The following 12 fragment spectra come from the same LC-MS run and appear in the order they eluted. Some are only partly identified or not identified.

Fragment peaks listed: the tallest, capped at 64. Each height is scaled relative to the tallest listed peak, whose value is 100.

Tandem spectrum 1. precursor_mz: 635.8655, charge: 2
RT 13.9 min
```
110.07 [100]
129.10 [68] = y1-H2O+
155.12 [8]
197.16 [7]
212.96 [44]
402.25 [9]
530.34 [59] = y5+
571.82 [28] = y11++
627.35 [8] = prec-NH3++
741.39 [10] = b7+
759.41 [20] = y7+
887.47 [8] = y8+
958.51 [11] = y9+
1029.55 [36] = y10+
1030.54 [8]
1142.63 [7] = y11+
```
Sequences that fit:
1. KLAAQNN(+0.98)GIGRK - 98%
Modified residues: deamidation on N7 | Calculated monoisotopic mass: 1269.7153 Da | Share of listed intensity explained: 59%

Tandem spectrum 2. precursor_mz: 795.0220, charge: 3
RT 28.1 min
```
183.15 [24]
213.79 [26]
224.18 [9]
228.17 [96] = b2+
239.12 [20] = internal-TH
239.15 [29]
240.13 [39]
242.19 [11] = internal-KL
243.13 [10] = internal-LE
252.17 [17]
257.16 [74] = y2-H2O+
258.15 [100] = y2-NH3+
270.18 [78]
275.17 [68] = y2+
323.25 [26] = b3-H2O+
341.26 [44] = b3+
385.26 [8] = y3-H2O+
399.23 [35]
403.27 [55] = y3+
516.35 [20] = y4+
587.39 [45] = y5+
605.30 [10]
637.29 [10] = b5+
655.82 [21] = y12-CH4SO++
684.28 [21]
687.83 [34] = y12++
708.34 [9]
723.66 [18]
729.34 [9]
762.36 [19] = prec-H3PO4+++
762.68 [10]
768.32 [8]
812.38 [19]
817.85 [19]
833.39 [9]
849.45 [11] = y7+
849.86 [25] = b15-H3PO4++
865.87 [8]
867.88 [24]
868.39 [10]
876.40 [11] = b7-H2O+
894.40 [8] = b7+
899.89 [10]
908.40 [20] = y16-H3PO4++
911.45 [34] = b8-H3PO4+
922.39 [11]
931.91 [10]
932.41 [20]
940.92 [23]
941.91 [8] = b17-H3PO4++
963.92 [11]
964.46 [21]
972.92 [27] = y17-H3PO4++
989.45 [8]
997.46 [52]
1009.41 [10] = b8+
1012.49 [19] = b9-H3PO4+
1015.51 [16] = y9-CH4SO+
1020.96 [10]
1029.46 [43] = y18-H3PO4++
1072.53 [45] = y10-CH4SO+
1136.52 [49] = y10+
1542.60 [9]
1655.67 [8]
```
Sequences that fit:
1. VKLES(+79.97)QEDTHGDDM(+15.99)DALKQK - 90%
Modified residues: phosphorylation on S5 and oxidation on M14 | Calculated monoisotopic mass: 2382.0410 Da | Share of listed intensity explained: 61%

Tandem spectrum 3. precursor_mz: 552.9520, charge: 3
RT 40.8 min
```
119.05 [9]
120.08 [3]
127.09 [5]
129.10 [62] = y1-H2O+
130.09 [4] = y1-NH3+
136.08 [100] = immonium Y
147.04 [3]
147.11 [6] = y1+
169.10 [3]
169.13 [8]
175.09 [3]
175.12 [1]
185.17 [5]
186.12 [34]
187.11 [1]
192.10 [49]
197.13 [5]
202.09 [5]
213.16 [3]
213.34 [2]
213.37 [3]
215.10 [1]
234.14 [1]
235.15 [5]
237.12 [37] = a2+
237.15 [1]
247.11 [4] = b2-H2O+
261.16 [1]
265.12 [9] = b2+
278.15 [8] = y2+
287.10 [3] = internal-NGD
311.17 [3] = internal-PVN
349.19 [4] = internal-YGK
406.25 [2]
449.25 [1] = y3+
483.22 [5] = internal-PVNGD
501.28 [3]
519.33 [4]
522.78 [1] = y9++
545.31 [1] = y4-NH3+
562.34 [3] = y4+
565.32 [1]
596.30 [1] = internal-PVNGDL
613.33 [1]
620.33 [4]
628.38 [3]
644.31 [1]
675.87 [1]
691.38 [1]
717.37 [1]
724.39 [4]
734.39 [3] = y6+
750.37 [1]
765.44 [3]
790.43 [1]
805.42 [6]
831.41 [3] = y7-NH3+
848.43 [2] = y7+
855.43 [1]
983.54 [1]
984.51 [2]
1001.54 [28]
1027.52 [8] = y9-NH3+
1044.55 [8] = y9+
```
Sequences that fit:
1. YTYGKPVNGDLK(+43.01)MK - 45%
2. YTYGK(+43.01)PVNGDLKMK - 20%
3. something else - 35%
The fragments leave the site open.

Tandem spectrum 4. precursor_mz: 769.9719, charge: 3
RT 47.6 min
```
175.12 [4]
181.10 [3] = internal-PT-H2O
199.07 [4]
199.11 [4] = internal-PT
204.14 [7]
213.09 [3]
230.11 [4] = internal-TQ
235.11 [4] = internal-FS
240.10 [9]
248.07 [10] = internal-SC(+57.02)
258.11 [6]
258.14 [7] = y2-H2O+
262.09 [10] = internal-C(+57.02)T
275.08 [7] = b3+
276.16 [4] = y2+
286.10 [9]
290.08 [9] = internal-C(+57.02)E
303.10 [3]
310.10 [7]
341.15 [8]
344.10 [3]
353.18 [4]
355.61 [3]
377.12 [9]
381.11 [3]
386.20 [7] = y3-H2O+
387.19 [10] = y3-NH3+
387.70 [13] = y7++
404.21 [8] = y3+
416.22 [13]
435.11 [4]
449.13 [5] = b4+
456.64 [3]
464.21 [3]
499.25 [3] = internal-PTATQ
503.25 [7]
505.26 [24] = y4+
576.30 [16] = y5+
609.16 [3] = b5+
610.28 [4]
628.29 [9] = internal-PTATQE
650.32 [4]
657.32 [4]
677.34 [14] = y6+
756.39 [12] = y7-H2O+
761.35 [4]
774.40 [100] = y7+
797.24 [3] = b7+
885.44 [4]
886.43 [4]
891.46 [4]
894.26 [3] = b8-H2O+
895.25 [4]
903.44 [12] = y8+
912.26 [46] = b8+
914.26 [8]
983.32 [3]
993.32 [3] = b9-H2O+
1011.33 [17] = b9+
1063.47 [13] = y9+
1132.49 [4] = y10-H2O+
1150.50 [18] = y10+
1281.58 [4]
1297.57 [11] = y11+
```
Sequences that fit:
1. C(+57.02)GGC(+71.04)C(+57.02)TSDVFSC(+57.02)EPTATQEK - 90%
Modified residues: carbamidomethylation on C1, propionamide on C4, carbamidomethylation on C5 and carbamidomethylation on C12 | Calculated monoisotopic mass: 2306.8912 Da | Share of listed intensity explained: 72%

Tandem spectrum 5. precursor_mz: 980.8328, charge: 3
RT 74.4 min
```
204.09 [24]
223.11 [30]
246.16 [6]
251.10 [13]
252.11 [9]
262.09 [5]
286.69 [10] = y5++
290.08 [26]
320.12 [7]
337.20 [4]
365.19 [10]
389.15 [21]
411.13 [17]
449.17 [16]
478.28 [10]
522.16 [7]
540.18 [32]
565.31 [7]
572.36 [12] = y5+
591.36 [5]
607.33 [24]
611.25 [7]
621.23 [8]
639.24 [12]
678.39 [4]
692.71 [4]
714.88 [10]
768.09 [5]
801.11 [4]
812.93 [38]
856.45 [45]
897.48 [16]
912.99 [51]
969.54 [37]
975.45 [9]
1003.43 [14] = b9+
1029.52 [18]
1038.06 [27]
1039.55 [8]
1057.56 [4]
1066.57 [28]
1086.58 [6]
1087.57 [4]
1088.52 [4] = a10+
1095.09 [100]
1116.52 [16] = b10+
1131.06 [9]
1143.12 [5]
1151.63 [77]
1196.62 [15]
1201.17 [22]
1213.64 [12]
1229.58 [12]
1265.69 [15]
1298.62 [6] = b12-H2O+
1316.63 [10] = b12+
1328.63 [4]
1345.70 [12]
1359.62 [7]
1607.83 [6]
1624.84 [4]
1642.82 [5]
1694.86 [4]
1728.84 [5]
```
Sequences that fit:
1. AYC(+57.02)EVLGGH(+15.99)LLSPVSHSMAAAAEGALRR selected as M+1 - 60%
2. something else - 40%

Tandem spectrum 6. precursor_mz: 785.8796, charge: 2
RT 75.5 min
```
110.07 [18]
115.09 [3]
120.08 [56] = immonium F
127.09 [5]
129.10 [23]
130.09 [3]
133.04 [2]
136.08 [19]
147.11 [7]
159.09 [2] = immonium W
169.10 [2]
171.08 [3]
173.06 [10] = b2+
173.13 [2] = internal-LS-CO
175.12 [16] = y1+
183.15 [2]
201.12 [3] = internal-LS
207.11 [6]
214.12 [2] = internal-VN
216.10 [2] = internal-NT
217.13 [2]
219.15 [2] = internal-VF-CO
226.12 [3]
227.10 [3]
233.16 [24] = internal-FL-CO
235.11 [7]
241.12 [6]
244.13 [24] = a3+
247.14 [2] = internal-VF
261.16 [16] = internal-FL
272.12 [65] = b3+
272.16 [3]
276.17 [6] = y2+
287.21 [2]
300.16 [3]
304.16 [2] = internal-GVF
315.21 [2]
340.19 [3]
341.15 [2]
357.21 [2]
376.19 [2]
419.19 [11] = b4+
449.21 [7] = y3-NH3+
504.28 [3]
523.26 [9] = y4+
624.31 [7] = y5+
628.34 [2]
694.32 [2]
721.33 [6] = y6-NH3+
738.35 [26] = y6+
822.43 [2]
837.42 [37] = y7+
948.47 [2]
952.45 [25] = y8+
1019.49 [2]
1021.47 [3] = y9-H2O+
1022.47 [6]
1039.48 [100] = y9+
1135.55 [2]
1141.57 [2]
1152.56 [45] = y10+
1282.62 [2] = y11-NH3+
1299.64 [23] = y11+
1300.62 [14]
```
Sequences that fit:
1. DGVFLSDVNTGW(+3.99)TR - 90%
Modified residues: oxidation to kynurenine on W12 | Calculated monoisotopic mass: 1569.7423 Da | Share of listed intensity explained: 76%

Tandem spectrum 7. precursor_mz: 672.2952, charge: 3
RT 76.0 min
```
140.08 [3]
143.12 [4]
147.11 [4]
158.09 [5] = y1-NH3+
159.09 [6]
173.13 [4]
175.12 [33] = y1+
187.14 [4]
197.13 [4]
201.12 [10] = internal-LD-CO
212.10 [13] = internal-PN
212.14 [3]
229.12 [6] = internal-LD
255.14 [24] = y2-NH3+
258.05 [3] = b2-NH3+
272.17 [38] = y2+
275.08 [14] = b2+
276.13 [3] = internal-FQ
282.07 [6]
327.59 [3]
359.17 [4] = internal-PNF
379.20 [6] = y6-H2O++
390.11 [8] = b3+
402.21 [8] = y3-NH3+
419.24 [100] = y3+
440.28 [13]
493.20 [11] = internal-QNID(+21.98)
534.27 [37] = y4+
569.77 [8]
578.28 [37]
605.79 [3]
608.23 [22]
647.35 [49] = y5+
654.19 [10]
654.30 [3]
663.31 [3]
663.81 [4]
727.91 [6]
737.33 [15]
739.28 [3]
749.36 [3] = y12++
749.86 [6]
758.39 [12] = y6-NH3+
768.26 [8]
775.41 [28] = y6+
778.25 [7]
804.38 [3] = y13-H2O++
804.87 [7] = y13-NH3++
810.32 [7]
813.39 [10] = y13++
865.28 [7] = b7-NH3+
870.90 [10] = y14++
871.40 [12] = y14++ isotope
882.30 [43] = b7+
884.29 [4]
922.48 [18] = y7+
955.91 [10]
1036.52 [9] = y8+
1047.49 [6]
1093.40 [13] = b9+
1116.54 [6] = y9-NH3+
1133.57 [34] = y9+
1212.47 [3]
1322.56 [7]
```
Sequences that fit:
1. NC(+57.02)DQNIDPNFQLDFPR with a sodium ion in place of a proton (+21.982 Da) (unlocalised) - 90%

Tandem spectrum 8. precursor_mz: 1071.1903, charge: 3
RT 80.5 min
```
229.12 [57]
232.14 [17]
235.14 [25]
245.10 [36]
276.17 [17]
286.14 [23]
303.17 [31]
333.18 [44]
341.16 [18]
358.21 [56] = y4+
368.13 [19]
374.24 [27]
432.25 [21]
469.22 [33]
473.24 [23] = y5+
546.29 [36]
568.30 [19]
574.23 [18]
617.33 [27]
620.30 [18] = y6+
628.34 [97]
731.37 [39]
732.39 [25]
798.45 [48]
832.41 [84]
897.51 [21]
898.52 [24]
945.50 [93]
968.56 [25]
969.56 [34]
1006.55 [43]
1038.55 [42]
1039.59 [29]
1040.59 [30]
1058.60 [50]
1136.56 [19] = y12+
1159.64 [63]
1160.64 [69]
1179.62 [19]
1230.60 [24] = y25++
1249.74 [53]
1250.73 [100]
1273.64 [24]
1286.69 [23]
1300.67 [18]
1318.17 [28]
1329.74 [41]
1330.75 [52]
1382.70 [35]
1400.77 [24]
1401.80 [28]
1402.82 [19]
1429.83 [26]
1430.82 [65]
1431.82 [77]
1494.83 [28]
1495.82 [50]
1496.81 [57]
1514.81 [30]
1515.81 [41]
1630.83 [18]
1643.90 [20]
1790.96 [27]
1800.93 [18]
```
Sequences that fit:
1. ALPGWQVSGGNVDLTC(+57.02)GIIHSGSSVVFDGPGK - 60%
2. something else - 40%

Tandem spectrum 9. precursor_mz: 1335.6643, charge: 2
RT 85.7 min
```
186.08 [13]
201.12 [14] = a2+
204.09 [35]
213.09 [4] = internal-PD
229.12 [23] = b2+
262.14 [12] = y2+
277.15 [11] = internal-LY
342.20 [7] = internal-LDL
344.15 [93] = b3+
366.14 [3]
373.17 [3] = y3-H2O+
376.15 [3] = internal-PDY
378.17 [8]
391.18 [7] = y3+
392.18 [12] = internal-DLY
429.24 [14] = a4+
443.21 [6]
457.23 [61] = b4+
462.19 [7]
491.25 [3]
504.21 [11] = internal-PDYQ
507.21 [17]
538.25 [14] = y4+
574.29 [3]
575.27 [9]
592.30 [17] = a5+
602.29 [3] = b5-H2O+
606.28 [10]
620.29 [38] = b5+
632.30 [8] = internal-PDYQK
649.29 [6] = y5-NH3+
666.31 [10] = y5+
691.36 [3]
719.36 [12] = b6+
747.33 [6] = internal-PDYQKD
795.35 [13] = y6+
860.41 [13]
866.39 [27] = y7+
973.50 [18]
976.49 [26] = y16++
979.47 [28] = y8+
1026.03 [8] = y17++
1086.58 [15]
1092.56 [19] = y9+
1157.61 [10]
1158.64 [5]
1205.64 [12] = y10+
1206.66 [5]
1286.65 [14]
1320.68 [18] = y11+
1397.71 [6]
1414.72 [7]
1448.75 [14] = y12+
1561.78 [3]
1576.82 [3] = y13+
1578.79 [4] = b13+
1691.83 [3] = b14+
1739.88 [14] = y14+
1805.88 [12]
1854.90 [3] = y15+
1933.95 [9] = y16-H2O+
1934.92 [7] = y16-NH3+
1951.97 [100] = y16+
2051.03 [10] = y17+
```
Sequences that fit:
1. DLDLYVPDYQKDIILAEQFEDK - 75%
2. something else - 25%

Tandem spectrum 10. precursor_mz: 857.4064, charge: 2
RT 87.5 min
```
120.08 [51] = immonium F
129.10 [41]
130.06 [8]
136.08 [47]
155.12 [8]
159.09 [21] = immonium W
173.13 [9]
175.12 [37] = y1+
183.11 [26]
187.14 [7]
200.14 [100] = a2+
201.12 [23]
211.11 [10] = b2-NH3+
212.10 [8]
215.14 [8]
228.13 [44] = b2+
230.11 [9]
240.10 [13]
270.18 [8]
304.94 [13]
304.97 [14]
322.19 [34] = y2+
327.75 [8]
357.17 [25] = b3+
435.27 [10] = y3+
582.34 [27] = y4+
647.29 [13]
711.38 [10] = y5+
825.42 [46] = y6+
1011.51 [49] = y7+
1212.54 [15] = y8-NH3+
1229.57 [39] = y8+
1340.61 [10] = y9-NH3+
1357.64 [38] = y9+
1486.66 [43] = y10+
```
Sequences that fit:
1. NLEQW(+31.99)WNEFIFR - 90%
Modified residues: dioxidation on W5 | Calculated monoisotopic mass: 1712.7947 Da | Share of listed intensity explained: 70%

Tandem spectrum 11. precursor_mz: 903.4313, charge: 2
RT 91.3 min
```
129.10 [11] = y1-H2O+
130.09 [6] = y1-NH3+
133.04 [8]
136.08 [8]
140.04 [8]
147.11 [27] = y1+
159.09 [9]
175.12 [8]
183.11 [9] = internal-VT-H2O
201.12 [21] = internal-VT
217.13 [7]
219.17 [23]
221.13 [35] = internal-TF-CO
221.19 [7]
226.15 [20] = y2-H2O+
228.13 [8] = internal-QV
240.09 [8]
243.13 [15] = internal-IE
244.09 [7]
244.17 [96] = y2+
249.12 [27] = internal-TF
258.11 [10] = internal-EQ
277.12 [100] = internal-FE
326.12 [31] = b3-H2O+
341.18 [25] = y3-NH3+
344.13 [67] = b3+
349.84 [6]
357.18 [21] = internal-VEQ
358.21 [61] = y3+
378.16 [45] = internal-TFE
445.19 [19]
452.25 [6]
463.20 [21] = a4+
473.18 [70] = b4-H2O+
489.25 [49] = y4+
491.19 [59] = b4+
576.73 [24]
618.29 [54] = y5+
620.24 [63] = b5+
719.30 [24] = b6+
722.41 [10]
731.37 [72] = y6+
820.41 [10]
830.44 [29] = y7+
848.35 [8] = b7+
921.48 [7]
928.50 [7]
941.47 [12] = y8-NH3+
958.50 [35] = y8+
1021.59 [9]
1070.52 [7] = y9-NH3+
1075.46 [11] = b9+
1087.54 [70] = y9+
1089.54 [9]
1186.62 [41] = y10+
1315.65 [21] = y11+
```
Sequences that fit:
1. C(+39.99)VTFEVEQVIEMNPK - 70%
2. something else - 30%

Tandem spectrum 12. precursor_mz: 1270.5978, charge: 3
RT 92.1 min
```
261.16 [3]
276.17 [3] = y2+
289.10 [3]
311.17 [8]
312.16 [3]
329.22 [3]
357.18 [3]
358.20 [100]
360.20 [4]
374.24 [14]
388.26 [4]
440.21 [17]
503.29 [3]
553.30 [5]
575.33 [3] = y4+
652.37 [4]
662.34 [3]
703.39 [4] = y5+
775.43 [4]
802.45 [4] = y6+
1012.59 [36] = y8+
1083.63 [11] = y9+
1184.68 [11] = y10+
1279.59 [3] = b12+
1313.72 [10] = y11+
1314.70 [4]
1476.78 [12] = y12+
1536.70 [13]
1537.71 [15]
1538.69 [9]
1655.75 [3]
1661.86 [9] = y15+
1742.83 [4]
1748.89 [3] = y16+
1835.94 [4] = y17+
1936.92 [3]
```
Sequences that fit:
1. APSAEIEM(+15.99)TAYVMMSMLTSSGGAYETAPIVQWLTR selected as M+1 - 75%
2. something else - 25%

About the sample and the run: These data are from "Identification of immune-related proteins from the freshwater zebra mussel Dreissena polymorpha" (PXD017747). In terms of species, the sample is from Dreissena polymorpha. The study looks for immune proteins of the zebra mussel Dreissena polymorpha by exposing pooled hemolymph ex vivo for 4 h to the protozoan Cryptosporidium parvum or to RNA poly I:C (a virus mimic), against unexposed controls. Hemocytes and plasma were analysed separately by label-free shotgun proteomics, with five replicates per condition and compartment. Hemolymph centrifuged into hemocytes (Tri-reagent extraction) and plasma (acetone precipitation); short SDS-PAGE migration, single band, trypsin digestion; nanoLC C18 90 min gradient, Q Exactive HF data-dependent Top20, spectral counting. The proteins had been digested by trypsin. Instrument used: Q Exactive HF.